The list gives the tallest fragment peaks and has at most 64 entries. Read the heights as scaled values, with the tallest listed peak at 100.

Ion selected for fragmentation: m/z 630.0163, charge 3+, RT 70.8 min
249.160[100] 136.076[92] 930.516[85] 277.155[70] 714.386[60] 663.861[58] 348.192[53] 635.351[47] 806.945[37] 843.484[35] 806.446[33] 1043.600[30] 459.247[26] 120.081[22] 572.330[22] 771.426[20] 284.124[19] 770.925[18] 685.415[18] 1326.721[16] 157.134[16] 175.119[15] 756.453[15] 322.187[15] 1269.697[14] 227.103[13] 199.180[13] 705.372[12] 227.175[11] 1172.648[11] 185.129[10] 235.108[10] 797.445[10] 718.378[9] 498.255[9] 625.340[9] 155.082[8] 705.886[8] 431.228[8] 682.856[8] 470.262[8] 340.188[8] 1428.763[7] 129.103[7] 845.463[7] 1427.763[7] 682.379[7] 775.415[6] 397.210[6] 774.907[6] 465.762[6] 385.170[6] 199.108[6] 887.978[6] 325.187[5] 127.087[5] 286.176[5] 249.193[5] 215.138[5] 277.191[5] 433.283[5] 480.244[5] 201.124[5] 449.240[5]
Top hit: LYALTGPELSSALLHFR (confidence 99%)
Chemical formula: C88H138N22O24
Cleavages seen: 16 of 16
Observed mass: 1887.027 Da
Termini: one end was not made by the enzyme
Residues the ladder does not order: none
Ion assignments: 120.081: F immonium | 127.087: internal GP-CO | 136.076: Y immonium | 155.082: internal GP | 157.134: internal AL-CO | 175.119: y1+ | 185.129: internal AL | 199.108: internal PE-CO | 199.180: internal LL-CO | 201.124: internal LS | 215.138: internal LT | 227.103: internal PE | 227.175: internal LL | 235.108: internal YA | 249.160: a2+ | 277.155: b2+ | 284.124: internal GPE | 286.176: internal ALT | 322.187: y2+ | 340.188: internal PEL | 348.192: b3+ | 385.170: internal TGPE | 397.210: internal GPEL | 449.240: internal YALT | 459.247: y3+ | 465.762: y8++ | 572.330: y4+ | 635.351: y11++ | 663.861: y12++ | 685.415: y5+ | 714.386: y13++ | 756.453: y6+ | 770.925: y14++ | 771.426: y14++ isotope | 797.445: y15-H2O++ | 806.446: y15++ | 806.945: y15++ isotope | 843.484: y7+ | 887.978: y16++ | 930.516: y8+ | 1043.600: y9+ | 1172.648: y10+ | 1269.697: y11+ | 1326.721: y12+ | 1427.763: y13+ | 1428.763: y13+ isotope

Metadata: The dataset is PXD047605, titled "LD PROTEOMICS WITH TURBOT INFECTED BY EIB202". organism=Scophthalmus maximus. Sample conditions: material: liver lipid droplets; time: 48 hours post-injection; treatment: PBS injection (control). enzyme=trypsin. Run on Q Exactive HF, fragmented with HCD.